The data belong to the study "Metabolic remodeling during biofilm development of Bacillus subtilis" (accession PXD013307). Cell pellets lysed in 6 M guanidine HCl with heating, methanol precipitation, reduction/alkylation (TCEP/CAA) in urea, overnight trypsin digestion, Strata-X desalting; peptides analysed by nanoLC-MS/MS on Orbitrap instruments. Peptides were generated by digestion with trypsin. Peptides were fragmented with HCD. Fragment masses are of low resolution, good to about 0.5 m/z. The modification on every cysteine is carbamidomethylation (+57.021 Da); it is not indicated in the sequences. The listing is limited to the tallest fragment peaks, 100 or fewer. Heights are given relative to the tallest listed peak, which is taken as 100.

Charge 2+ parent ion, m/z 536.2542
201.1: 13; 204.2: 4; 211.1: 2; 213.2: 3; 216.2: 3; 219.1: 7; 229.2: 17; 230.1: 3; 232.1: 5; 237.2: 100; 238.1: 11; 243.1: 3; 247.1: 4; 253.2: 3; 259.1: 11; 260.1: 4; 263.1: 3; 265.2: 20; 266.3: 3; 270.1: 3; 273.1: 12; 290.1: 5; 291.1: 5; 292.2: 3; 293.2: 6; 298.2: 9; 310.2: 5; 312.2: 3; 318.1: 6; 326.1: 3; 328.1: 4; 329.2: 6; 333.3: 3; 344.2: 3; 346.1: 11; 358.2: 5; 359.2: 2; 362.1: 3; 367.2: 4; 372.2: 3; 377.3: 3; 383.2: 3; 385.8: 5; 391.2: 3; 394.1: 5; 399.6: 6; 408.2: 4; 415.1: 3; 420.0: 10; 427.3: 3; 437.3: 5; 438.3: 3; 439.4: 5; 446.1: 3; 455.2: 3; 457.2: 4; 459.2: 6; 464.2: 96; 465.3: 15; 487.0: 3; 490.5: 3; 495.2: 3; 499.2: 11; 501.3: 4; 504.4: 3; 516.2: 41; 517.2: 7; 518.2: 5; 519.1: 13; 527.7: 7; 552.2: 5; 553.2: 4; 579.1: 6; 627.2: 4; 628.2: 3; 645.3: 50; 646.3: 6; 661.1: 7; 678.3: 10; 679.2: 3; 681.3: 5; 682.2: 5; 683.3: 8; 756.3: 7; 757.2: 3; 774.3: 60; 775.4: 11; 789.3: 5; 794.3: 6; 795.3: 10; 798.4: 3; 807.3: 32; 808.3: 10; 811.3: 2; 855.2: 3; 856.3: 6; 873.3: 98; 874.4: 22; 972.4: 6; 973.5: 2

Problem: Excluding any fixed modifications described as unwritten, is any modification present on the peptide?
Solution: No, none to report.

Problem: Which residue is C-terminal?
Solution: Lysine (K)

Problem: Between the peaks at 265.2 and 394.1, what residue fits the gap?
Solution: gap=128.9; residue=glutamate (E); residue mass=129.0

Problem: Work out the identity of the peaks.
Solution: 310.2 y2 | 367.2 y3 | 464.2 y4 | 579.1 y5 | 678.3 y6 | 807.3 y7 | 265.2 b2 | 394.1 b3 | 247.1 b2-H2O | 237.2 a2 | 465.3 y4 13C | 679.2 y6 13C | 808.3 y7 13C

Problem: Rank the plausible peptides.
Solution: TYEVDPGYK
P(correct): 0.99

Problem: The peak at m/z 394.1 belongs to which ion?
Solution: The m/z 394.1 peak is b3, meaning the first 3 residues (TYE), charge 1+.

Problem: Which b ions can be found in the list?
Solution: b2 and b3.

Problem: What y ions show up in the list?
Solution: y2, y3, y4, y5, y6 and y7.